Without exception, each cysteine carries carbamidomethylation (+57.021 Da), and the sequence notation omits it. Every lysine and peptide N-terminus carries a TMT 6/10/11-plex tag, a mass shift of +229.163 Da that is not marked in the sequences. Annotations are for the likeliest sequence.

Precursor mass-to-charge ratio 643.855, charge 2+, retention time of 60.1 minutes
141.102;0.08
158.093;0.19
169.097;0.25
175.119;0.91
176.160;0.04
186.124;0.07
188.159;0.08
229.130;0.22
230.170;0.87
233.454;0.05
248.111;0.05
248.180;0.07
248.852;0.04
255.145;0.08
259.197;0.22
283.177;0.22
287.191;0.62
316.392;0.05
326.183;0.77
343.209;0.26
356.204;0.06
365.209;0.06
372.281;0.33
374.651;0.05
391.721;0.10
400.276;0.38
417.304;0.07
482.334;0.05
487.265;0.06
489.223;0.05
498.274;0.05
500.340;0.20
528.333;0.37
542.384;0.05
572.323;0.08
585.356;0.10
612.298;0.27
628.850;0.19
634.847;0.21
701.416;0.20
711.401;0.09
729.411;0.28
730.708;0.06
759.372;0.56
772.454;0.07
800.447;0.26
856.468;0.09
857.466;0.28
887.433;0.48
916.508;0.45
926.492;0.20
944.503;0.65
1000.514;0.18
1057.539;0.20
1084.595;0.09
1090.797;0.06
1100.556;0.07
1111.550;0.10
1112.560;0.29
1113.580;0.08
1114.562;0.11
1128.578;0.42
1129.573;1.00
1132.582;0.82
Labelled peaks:
- y1 +R, 175.119
- y3 +PA, 343.209
- y5 +GS, 487.265
- y9, 759.372
- y10 +Q, 887.433
- y11 +L, 1000.514
- b1 +G, 287.191
- b2 +L, 400.276
- b3 +Q, 528.333
- b4 +G, 585.356
- b6 +GS, 729.411
- b7 +A, 800.447
- b8 +G, 857.466
- b9 +S, 944.503
- y1-NH3, 158.093
- y2-NH3, 229.130
- y3-NH3, 326.183
- b6-H2O, 711.401
- b9-H2O, 926.492
- a1, 259.197
- a2, 372.281
- a3, 500.340
- a6, 701.416
- a7, 772.454
- a9, 916.508
- precursor-H2O++, 634.847
- int(PA-CO), 141.102
- int(PA), 169.097
- cleaved tag, 230.170
Call: GLQGGSAGSPAR (99%)
Modifications: only the fixed ones
Molecular formula: C50[13C]4H92N17[15N]O18
Species: Homo sapiens
Residues the ladder does not order: G5-S6, P10-A11

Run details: The material is from Homo sapiens. The sample: material: lung tissue; clinical group: never-smoker lung adenocarcinoma without EGFR or ALK alteration; extract: tryptic peptides, high-pH reversed-phase fraction, global proteome; fraction: 12. The digest was prepared with trypsin. How were the spectra acquired? On Q Exactive, using HCD.